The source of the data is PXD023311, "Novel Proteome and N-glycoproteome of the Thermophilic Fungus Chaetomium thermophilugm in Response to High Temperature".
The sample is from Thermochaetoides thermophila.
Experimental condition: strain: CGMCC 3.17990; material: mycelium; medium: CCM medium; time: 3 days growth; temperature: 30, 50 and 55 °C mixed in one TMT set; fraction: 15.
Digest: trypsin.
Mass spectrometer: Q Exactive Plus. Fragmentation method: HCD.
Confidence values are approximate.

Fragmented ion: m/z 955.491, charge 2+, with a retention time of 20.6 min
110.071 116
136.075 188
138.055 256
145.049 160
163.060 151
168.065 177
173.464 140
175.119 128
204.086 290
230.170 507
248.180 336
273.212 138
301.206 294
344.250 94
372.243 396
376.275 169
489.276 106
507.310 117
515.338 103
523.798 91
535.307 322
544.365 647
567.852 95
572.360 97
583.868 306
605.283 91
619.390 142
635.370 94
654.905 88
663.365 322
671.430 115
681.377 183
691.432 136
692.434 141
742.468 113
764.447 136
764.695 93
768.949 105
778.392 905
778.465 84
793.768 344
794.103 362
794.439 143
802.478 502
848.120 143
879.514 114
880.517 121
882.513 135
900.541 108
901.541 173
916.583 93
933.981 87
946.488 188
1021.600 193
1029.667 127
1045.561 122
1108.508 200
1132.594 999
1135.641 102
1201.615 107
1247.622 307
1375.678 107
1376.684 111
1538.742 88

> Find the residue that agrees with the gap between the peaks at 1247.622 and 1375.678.
Difference 128.056, in line with glutamine (Q) (residue mass 128.059).

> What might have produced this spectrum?
[TMT6plex]-AAYQN[Deamidated]SGADTVISAVGR (confidence 0.99)

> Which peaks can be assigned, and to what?
imm Y: 136.075
y(1): 175.119
tag ion: 230.170
a(1): 273.212
b(1): 301.206
a(2): 344.250
b(2): 372.243
y(5): 489.276
a(3): 507.310
b(3): 535.307
a(4): 635.370
b(4): 663.365
b(5): 778.392
y(8): 802.478
precursor-H2O²⁺: 946.488
y(11): 1045.561
b(9): 1108.508
y(12): 1132.594
y(13): 1247.622
y(14): 1375.678
y(14)+i: 1376.684
y(15): 1538.742